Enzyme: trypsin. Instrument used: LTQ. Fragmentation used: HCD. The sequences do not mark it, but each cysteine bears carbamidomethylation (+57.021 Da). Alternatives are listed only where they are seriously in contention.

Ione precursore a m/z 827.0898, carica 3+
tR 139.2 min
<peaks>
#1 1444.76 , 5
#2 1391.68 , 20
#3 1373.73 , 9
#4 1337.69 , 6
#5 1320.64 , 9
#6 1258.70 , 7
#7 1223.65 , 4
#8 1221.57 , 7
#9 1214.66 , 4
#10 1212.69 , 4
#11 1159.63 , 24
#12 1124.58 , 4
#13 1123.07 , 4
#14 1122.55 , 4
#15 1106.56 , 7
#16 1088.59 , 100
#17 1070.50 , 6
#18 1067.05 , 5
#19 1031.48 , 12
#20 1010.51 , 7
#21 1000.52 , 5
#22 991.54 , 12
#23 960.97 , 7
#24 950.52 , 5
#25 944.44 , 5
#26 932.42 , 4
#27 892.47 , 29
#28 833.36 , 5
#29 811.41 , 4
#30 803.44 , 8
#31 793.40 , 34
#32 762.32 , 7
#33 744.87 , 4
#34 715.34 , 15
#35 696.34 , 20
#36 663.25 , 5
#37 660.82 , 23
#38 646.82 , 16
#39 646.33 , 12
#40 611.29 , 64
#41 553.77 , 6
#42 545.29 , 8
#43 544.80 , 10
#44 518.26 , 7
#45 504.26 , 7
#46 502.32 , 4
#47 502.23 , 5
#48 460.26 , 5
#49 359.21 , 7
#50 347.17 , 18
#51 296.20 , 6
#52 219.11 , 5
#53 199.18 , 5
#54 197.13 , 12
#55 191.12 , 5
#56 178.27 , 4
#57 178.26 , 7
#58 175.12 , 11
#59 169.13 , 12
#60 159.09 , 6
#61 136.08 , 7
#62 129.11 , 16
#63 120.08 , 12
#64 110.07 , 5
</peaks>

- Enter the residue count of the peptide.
  The peptide has 22 residues.

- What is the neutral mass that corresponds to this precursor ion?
  The neutral mass is 2478.248 Da, from (m/z − 1.00728) × 3.

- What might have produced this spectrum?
  FAQIVHDSHADVAPVVFTWPSR [firm]

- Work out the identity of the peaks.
  y9+	1088.59
b11++	611.29
y6+	793.40
y7+	892.47
y10+	1159.63
b12++	660.82
b13++	696.34
b13+	1391.68
b3+	347.17
y8+	991.54
int(PV)	197.13
imm. F	120.08
int(PV-CO)	169.13
y5+	646.33
y1+	175.12
y9++	544.80
y12+	1373.73
b12+	1320.64
y4+	545.29
y18++	1010.51
b11+	1221.57
y3+	359.21
y17++	960.97
b9++	518.26
y11+	1258.70
imm. W	159.09
b10++	553.77
int(PVV)	296.20
imm. H	110.07
b2+	219.11
y13+	1444.76
b4+	460.26
a2+	191.12
y19++	1067.05
b7+	811.41
b14++	744.87